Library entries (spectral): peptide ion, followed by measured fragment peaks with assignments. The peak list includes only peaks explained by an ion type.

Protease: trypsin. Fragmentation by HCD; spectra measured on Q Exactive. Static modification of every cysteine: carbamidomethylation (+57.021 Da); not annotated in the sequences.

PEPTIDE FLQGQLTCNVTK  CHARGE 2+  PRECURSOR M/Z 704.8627
101.071=47 = Q immonium
120.080=100 = F immonium
129.102=17 = y1-H2O
130.086=8 = y1-NH3
147.112=17 = y1
186.086=18 = int. QG
230.148=4 = y2-H2O
233.164=92 = a2
242.149=12 = int. LQ
248.159=25 = y2
261.158=25 = b2
262.084=6 = int. TC
275.078=8 = int. CN
299.170=5 = int. LQG
314.144=11 = int. QGQ
347.227=6 = y3
376.126=9 = int. TCN
389.214=6 = b3
461.268=8 = y4
475.194=11 = int. TCNV
557.267=7 = b5-NH3
565.781=22 = y10-H2O^2
621.301=18 = y5
722.345=31 = y6
835.429=22 = y7
946.459=5 = y8-NH3
963.480=6 = y8
1003.478=3 = y9-NH3
1020.509=30 = y9
1131.533=11 = y10-NH3
Confidence in the match: 99%